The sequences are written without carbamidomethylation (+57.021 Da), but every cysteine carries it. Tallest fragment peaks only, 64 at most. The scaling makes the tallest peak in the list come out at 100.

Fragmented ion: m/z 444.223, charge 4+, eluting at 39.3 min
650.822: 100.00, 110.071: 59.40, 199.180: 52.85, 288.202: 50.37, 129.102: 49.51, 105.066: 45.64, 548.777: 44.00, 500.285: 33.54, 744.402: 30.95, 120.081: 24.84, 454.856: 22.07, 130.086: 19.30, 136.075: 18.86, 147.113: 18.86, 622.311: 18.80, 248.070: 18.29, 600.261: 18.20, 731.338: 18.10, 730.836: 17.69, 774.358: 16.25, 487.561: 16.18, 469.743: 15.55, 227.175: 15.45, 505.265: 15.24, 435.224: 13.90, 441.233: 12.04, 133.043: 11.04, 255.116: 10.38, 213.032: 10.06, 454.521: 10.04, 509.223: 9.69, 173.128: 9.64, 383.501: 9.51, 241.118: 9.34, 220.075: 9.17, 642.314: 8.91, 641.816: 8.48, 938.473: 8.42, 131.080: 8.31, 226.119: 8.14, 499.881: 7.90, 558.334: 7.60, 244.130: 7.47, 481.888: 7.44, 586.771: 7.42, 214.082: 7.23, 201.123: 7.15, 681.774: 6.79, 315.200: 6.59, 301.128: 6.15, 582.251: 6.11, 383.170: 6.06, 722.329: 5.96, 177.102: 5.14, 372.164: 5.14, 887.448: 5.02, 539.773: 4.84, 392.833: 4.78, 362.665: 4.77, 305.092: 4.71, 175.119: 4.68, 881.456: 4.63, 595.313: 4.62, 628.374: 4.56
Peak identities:
* 650.82 = y13^2
* 110.07 = immonium H
* 199.18 = a2
* 129.10 = y1-H2O
* 548.78 = y11^2
* 744.40 = y7
* 120.08 = immonium F
* 130.09 = y1-NH3
* 147.11 = y1
* 622.31 = y12^2
* 248.07 = internal-SC
* 731.34 = y14^2 iso1
* 730.84 = y14^2
* 774.36 = y15^2
* 487.56 = y14^3
* 469.74 = y9^2
* 227.18 = b2
* 505.27 = y10^2
* 441.23 = y8^2
* 133.04 = immonium C(cam)
* 220.08 = internal-SC-CO
* 642.31 = y13-NH3^2
* 641.82 = y13-H2O^2
* 938.47 = y9
* 558.33 = y5
* 201.12 = y2-NH3
* 315.20 = y3
* 722.33 = y14-NH3^2
* 539.77 = y11-H2O^2
* 305.09 = internal-SCG
* 881.46 = y8
Best match: ILSCGFSAGHGESRPAK - secure
Elemental formula: C75H120N24O24S | Calculated mass: 1772.8628 Da | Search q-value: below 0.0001 | Neutral mass: 1772.863 Da | Order taken from the database: G11-E12, S13-R14, P15-A16

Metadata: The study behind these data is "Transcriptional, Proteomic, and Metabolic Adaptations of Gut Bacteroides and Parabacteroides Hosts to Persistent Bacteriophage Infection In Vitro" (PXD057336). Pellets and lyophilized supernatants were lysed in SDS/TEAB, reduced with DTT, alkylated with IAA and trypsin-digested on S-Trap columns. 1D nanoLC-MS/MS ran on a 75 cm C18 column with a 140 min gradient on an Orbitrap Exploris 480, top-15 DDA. Proteolysis: trypsin. MS2 spectra: HCD, acquired on Orbitrap Exploris 480.